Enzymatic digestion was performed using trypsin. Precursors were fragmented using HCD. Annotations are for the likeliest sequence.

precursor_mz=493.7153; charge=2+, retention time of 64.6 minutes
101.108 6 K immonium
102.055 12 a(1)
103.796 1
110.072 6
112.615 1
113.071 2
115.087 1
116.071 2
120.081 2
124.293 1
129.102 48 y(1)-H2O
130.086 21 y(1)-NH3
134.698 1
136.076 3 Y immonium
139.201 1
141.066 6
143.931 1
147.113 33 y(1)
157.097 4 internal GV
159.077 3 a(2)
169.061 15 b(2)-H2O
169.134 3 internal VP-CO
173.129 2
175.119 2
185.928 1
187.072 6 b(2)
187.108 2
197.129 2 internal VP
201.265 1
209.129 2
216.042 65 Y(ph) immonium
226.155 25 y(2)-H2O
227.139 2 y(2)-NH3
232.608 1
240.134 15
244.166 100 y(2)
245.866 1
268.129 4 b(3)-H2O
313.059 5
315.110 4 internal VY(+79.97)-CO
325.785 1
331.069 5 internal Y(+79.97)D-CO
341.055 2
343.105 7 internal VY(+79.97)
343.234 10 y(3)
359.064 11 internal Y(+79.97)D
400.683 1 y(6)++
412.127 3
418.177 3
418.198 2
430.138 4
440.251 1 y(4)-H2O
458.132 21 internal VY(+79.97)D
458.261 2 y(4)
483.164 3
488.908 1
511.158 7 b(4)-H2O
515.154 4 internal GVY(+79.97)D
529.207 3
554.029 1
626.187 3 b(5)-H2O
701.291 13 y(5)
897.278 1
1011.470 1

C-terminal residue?
K, lysine.

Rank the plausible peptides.
EGVY(+79.97)DVPK
Estimated probability: 99%
Next best: n/a

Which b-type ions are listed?
b2.

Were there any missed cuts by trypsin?
Zero.

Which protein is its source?
Disabled homolog 1 (Dab1, P97318), residues 229 to 236.

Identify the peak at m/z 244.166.
The peak at m/z 244.166 is y(2): the last 2 residues (PK), charge 1+.